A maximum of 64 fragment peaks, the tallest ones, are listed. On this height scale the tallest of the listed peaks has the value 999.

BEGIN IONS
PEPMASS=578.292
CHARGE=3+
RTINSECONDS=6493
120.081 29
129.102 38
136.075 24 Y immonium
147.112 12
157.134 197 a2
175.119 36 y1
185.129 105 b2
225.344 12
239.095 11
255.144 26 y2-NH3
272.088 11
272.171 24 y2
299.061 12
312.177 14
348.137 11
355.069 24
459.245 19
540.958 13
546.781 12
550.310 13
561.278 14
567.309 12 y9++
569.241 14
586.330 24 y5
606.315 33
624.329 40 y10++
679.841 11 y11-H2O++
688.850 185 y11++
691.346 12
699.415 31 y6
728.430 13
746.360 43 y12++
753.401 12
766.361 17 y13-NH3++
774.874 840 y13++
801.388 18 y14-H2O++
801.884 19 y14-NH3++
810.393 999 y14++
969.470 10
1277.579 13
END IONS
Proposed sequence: IAGDENYRDLSNLPR
Probability correct: 0.99
Mods: none | Elemental formula: C73H117N23O26 | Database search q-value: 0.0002 | Protein: Karst, isoform E (kst, A8JNJ6) | Position in protein: 1470-1484 | Observed mass: 1731.854 Da

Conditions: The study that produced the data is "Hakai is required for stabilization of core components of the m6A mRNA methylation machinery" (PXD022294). Derived from Drosophila melanogaster. Enzyme: trypsin. Setup: Q Exactive Plus, HCD.